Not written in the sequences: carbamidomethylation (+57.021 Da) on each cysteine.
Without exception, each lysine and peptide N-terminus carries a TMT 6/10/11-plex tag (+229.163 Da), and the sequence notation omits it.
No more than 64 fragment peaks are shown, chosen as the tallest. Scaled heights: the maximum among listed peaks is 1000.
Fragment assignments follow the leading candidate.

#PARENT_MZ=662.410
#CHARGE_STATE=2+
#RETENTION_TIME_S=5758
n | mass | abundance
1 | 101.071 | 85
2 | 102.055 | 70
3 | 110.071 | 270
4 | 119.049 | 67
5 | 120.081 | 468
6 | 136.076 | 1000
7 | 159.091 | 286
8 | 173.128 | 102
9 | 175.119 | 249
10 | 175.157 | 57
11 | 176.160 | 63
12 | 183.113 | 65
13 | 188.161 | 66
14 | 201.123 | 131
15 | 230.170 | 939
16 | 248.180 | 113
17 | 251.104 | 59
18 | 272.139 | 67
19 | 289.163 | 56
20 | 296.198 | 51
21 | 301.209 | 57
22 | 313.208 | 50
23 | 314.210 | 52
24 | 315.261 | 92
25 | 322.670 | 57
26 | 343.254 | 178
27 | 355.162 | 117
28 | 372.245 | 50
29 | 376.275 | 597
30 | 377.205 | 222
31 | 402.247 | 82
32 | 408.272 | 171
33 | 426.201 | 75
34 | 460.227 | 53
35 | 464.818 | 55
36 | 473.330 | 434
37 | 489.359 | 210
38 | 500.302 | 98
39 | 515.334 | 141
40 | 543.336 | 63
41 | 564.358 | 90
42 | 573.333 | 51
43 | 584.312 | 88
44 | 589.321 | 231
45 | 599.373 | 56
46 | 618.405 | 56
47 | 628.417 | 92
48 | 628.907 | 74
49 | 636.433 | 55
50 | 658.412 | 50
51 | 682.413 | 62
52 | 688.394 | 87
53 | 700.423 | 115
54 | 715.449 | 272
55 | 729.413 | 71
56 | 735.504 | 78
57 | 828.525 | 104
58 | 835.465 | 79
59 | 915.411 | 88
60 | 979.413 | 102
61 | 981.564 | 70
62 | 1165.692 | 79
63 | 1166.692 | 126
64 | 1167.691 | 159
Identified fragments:
- 376.275: y1 +K
- 489.359: y2 +L
- 636.433: y3 +F
- 735.504: y4 +V
- 981.564: y6 +MN(+0.98)
- 343.254: b1 +L
- 589.321: b3 +MN(+0.98)
- 688.394: b4 +V
- 835.465: b5 +F
- 315.261: a1
- 120.081: F immonium
- 230.170: whole tag
Likeliest peptide: LMN(+0.98)VFLK
Confidence: 95%
Other contenders: none
Mods: deamidation on N3
Formula: C57[13C]8H108N10[15N]2O14S
Monoisotopic mass: 1322.8038 Da
Explained intensity: 33%
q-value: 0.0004
From protein: Complement C3 (C3, Q2UVX4)
Protein's organism: Bos taurus
Observed mass: 1322.805 Da
Residues whose order the peaks leave open: M2-N3

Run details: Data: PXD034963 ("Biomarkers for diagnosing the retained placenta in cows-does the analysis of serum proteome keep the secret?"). Biological source: Bos taurus. Experimental condition: material: serum; time: 12-24 h after calving; mixed groups: retained placenta and physiologic puerperium samples plus pooled internal standard. Cleavage enzyme: trypsin. Instrument | Q Exactive.